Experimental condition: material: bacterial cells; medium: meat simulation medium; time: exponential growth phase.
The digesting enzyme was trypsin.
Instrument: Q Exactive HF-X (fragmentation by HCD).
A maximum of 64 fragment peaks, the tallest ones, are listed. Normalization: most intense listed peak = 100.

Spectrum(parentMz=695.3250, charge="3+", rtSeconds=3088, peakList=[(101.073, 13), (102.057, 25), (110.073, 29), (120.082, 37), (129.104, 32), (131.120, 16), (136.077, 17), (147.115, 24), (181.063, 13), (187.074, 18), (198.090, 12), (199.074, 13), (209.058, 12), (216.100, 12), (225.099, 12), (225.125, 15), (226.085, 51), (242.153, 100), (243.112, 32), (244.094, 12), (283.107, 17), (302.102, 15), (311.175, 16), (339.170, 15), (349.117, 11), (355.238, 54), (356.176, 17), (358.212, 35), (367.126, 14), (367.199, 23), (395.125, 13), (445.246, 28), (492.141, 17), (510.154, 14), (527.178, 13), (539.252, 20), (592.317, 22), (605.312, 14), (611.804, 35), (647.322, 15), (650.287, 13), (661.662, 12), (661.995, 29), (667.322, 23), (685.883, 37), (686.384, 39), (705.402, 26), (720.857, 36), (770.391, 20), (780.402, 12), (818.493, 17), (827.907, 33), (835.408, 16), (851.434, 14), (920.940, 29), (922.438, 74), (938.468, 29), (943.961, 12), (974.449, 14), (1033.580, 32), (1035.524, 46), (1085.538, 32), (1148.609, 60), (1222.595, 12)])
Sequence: none found